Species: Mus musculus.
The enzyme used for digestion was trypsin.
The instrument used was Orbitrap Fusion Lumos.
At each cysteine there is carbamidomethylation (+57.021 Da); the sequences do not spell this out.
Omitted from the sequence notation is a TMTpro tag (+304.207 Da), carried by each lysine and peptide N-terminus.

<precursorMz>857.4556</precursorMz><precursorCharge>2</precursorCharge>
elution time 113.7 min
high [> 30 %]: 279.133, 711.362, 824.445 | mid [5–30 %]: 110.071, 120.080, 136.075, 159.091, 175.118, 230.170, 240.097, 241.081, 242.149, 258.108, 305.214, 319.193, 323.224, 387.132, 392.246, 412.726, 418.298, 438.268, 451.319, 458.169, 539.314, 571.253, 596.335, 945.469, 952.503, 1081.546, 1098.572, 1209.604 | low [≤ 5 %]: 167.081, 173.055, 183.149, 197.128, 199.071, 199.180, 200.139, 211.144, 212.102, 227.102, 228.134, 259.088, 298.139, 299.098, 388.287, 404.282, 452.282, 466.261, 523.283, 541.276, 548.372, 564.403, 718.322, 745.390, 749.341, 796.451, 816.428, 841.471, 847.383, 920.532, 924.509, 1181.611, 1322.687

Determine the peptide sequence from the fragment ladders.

The precursor at m/z 857.4556 with charge 2+ has a neutral mass of 1712.897 Da.

From a start of one proton (1.007), the b ions read from the N-terminal end:
b1 392.246: +391.239 = S with the terminal +304.21
b2 539.314: +147.068 = F
b3 596.335: +57.021 = G
b4 711.362: +115.027 = D
b5 824.445: +113.083 = L/I
b6 952.503: +128.058 = Q
b7 1081.546: +129.043 = E
b8 1209.604: +128.058 = Q
b9 1322.687: +113.083 = L/I
The whole peptide (MH+ - H2O) lies 373.21 above the last b ion, matching an open gap

These steps get as far as SFGDLQEQL(373.21 Da), leaving the gaps open. L = Leu or Ile.

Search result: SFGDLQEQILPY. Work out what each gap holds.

Gap 373.21 -> LPY (373.200)
Total: 1712.895 Da calculated, 1712.897 Da from the precursor.

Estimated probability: 99%
Interpreted peaks: immonium F (120.080) | immonium Y (136.075) | GD internal (173.055) | LP-CO internal (183.149) | LP internal (211.144) | QE-H2O internal (240.097) | LQ internal (242.149) | QE internal (258.108) | y2 (279.133) | tag ion (305.214) | b1 (392.246) | QILP internal (452.282) | b2 (539.314) | b3 (596.335) | b4 (711.362) | a5 (796.451) | b5 (824.445) | a6 (924.509) | b6 (952.503) | b7 (1081.546) | a8 (1181.611) | b8 (1209.604) | b9 (1322.687)